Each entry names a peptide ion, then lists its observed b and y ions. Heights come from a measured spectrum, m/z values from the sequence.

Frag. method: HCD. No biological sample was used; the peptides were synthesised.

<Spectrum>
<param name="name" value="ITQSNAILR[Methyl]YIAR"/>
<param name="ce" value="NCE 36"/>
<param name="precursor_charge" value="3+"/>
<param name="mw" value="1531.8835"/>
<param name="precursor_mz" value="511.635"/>
<moz>175.1190 215.1390 246.1561 346.7137 359.2401 403.2558 459.7978 495.3164 522.3035 552.3378 587.8326 595.8538 659.8831 679.8932 710.4070</moz>
<height>0.260 0.110 0.050 0.010 0.020 0.100 0.070 0.100 0.100 0.230 0.020 0.800 0.760 0.020 1.000</height>
<ann>"y1" "b2" "y2" "y5(2+)" "y3" "y6(2+)" "y7(2+)" "y8(2+)" "y4" "y9(2+)" "b10(2+)" "y10(2+)" "y11(2+)" "b12(2+)" "y12(2+)"</ann>
</Spectrum>

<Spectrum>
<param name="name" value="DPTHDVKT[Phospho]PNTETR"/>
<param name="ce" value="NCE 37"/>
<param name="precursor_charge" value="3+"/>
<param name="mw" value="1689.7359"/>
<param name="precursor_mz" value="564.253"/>
<moz>175.1190 213.0870 276.1666 314.1347 359.1799 405.2092 451.1936 506.2569 513.7344 566.2205 620.2998 665.2889 689.3116 717.3526 788.3618 793.3839</moz>
<height>0.170 0.120 0.410 0.040 0.340 0.100 0.230 0.370 0.040 0.280 0.400 0.200 0.030 1.000 0.040 0.100</height>
<ann>"y1" "b2" "y2" "b3" "y6(2+)" "y3" "b4" "y4" "y8(2+)" "b5" "y5" "b6" "y11(2+)" "y6" "y13(2+)" "b7"</ann>
</Spectrum>

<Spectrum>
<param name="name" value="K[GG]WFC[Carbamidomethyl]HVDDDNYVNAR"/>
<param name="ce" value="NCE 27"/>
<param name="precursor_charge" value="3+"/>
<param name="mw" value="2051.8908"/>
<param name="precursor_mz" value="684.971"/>
<moz>175.1190 246.1561 360.1990 429.2245 437.1949 459.2674 486.7291 544.2426 576.2929 590.7651 601.7560 622.3307 659.2946 716.2910 736.3737 739.3099 797.8226 812.8441 847.3568 851.4006 873.3824 905.8837 966.4276 1081.4545 1180.5229 1202.5048 1317.5818 1431.5746</moz>
<height>0.080 0.070 0.320 0.200 0.320 0.660 0.150 0.270 0.110 0.030 0.130 0.390 0.560 0.200 0.380 0.360 0.100 1.000 0.020 0.260 0.230 0.500 0.380 0.900 0.270 0.030 0.090 0.050</height>
<ann>"y1" "y2" "y3" "b2" "b5(2+)" "y4" "b6(2+)" "b7(2+)" "b3" "y10(2+)" "b8(2+)" "y5" "y11(2+)" "b10(2+)" "y6" "y12(2+)" "b11(2+)" "y13(2+)" "b12(2+)" "y7" "b5" "y14(2+)" "y8" "y9" "y10" "b8" "y11" "b10"</ann>
</Spectrum>

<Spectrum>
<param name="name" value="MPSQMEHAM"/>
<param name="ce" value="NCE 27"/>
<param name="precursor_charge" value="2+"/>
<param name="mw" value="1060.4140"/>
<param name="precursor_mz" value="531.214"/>
<moz>150.0583 221.0954 229.1005 316.1326 358.1544 417.1677 421.1702 444.1911 456.6888 465.6940 487.1969 618.2374 704.2742 746.2960 833.3281 841.3331 912.3702 930.3808</moz>
<height>0.040 0.080 0.070 0.040 0.090 0.020 0.240 0.040 0.170 1.000 0.050 0.110 0.050 0.070 0.340 0.060 0.030 0.420</height>
<ann>"y1" "y2" "b2" "b3" "y3" "y7(2+)" "b7(2+)" "b4" "b8(2+)" "y8(2+)" "y4" "y5" "b6" "y6" "y7" "b7" "b8" "y8"</ann>
</Spectrum>

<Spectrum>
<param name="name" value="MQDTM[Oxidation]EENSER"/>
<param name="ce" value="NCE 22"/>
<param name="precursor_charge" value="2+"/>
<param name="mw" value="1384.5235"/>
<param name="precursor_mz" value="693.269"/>
<moz>175.1190 260.1064 304.1616 375.1333 391.1936 476.1810 505.2365 563.7195 623.2164 627.7488 634.2791 752.2590 763.3217 881.3016 910.3571 995.3445 1011.4048 1082.3765 1126.4318 1211.4191 1254.4902</moz>
<height>0.080 0.900 0.050 0.270 0.130 0.110 0.150 0.050 0.090 0.320 0.160 0.070 0.200 0.060 0.160 0.050 0.230 0.020 1.000 0.030 0.040</height>
<ann>"y1" "b2" "y2" "b3" "y3" "b4" "y4" "y9(2+)" "b5" "y10(2+)" "y5" "b6" "y6" "b7" "y7" "b8" "y8" "b9" "y9" "b10" "y10"</ann>
</Spectrum>

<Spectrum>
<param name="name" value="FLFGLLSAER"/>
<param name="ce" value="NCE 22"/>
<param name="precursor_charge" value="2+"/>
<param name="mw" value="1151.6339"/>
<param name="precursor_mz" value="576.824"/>
<moz>175.1190 261.1598 304.1616 375.1987 408.2282 446.7480 462.2307 465.2496 503.2900 575.3148 578.3337 688.3988 691.4178 745.4203 778.4498 892.4887 1005.5728</moz>
<height>0.020 0.530 0.020 0.060 0.090 0.300 0.250 0.060 0.040 0.340 0.120 0.090 0.080 0.420 0.020 1.000 0.040</height>
<ann>"y1" "b2" "y2" "y3" "b3" "y8(2+)" "y4" "b4" "y9(2+)" "y5" "b5" "y6" "b6" "y7" "b7" "y8" "y9"</ann>
</Spectrum>

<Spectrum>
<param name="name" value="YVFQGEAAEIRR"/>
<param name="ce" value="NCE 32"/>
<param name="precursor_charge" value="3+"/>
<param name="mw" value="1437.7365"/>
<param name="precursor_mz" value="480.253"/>
<moz>175.1190 222.6557 263.1390 358.2141 444.3041 451.2462 515.2755 573.3467 588.8096 638.3439 715.4210 901.4850</moz>
<height>0.130 0.020 0.080 0.090 0.020 0.220 0.190 0.010 1.000 0.160 0.030 0.040</height>
<ann>"y1" "y3(2+)" "b2" "y6(2+)" "y3" "y8(2+)" "y9(2+)" "y4" "y10(2+)" "y11(2+)" "y6" "y8"</ann>
</Spectrum>

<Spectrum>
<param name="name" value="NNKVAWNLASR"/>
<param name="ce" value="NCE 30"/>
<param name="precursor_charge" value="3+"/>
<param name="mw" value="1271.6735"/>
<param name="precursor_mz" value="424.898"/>
<moz>175.1190 223.6397 228.6319 262.1510 333.1881 357.1881 414.2116 446.2722 456.2565 527.2936 560.3151 713.3729 746.3944 817.4315 827.4158</moz>
<height>0.210 0.020 0.030 0.310 1.000 0.300 0.010 0.520 0.200 0.180 0.380 0.110 0.090 0.050 0.120</height>
<ann>"y1" "y4(2+)" "b4(2+)" "y2" "y3" "b3" "b7(2+)" "y4" "b4" "b5" "y5" "b6" "y6" "y7" "b7"</ann>
</Spectrum>

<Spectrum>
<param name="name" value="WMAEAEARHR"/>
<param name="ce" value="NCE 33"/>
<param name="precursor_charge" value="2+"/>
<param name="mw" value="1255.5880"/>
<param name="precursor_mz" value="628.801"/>
<moz>175.1190 312.1779 318.1271 370.2015 389.1642 470.2414 535.7617 539.3161 739.3958 868.4384 939.4755 945.4247 1070.5160 1082.4836</moz>
<height>1.000 0.190 0.190 0.300 0.120 0.170 0.210 0.180 0.130 0.090 0.250 0.200 0.090 0.350</height>
<ann>"y1" "y2" "b2" "y6(2+)" "b3" "y8(2+)" "y9(2+)" "y4" "y6" "y7" "y8" "b8" "y9" "b9"</ann>
</Spectrum>

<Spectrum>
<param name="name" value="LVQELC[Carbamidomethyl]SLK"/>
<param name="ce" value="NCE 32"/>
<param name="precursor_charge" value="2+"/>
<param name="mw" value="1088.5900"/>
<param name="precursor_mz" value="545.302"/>
<moz>147.1128 213.1598 260.1969 310.6754 341.2183 347.2289 439.2260 470.2609 488.7602 507.2596 620.3436 749.3862 877.4448 976.5132</moz>
<height>0.090 0.310 0.060 0.050 0.070 0.200 0.050 0.030 0.030 0.340 0.320 0.460 1.000 0.150</height>
<ann>"y1" "b2" "y2" "y5(2+)" "b3" "y3" "y7(2+)" "b4" "y8(2+)" "y4" "y5" "y6" "y7" "y8"</ann>
</Spectrum>

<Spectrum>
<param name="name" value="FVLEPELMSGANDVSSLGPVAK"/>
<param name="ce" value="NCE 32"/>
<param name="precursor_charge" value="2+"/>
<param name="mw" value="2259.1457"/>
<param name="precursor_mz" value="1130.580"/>
<moz>147.1128 218.1499 247.1441 317.2183 360.2282 414.2711 471.2926 489.2708 584.3766 586.3235 671.4086 715.3661 758.4407 773.4007 828.4502 857.5091 886.4484 959.4907 972.5360 1086.5790 1157.6161 1214.6376 1301.6696 1432.7101 1545.7941 1674.8367 1771.8895 1900.9321</moz>
<height>0.030 0.140 1.000 0.010 0.360 0.230 0.540 0.160 0.140 0.040 0.180 0.040 0.290 0.020 0.030 0.150 0.200 0.020 0.090 0.150 0.080 0.240 0.410 0.240 0.090 0.020 0.250 0.010</height>
<ann>"y1" "y2" "b2" "y3" "b3" "y4" "y5" "b4" "y6" "b5" "y7" "b6" "y8" "y16(2+)" "b7" "y9" "y18(2+)" "b8" "y10" "y11" "y12" "y13" "y14" "y15" "y16" "y17" "y18" "y19"</ann>
</Spectrum>

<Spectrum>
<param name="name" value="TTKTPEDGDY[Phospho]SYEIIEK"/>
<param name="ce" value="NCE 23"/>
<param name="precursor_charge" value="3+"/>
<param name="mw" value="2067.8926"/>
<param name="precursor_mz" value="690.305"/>
<moz>147.1128 203.1026 276.1554 331.1976 389.2395 432.2453 441.2344 473.2116 562.7492 594.7264 620.2627 631.3661 638.2425 648.7734 658.3406 706.2869 719.7741 773.3676 784.2954 794.4294 819.3345 830.3890 840.8375 869.8584 881.4615 933.9059 945.4160 984.4297 1124.4911 1296.5396</moz>
<height>0.160 0.290 0.260 0.090 0.310 0.190 0.050 0.110 0.040 0.180 0.320 0.300 0.150 0.430 0.160 0.270 0.050 0.190 0.220 0.430 0.350 0.100 0.120 0.240 0.580 1.000 0.150 0.260 0.260 0.040</height>
<ann>"y1" "b2" "y2" "b3" "y3" "b4" "y7(2+)" "b9(2+)" "y8(2+)" "b10(2+)" "y9(2+)" "y5" "b11(2+)" "y10(2+)" "b6" "y11(2+)" "b12(2+)" "b7" "b13(2+)" "y6" "y13(2+)" "b8" "b14(2+)" "y14(2+)" "y7" "y15(2+)" "b9" "y16(2+)" "y8" "y10"</ann>
</Spectrum>